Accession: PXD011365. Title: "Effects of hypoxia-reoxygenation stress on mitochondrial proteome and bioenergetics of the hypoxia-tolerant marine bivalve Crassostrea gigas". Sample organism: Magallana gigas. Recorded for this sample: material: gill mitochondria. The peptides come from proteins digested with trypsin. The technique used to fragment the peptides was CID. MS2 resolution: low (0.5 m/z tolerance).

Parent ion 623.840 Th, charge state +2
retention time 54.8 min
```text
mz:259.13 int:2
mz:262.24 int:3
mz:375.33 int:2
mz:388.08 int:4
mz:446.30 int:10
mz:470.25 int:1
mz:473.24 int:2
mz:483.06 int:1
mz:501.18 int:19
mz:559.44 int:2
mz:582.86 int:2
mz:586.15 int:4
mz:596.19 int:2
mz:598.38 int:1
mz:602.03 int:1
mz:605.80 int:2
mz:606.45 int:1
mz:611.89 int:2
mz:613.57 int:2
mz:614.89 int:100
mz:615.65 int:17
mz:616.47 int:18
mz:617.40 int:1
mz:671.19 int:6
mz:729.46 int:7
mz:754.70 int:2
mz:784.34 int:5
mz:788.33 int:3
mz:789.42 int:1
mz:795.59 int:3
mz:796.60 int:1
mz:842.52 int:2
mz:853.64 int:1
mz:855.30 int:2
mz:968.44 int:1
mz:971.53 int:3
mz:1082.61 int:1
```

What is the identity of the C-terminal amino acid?
K, lysine.

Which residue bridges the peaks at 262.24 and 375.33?
The separation is 113.09, consistent with leucine or isoleucine (L/I) at residue mass 113.08.

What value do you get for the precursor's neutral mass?
By the relation M = (m/z − 1.00728) × 2, M is 1245.665 Da.

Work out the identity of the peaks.
y2 (262.24); y3 (375.33); y4 (446.30); y6 (616.47); y7 (729.46); y9 (971.53); b3-NH3 (388.08); b4-NH3 (501.18); b7-NH3 (784.34); p-H2O^2 (614.89); y6 M+1 (617.40)

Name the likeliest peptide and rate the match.
1. QM[Oxidation]ELIGLAIDK (confidence 0.99)

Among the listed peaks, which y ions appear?
y2, y3, y4, y6, y7 and y9.

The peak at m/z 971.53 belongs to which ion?
m/z 971.53 is labelled y9, which refers to the last 9 residues (ELIGLAIDK), charge 1+.

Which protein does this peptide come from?
Transgelin (A0A8W8JID7), residues 109 to 119; the same sequence is also encoded elsewhere (other genes: 6).

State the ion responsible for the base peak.
Ion p-H2O^2 is the peak at m/z 614.89: the whole peptide after loss of water.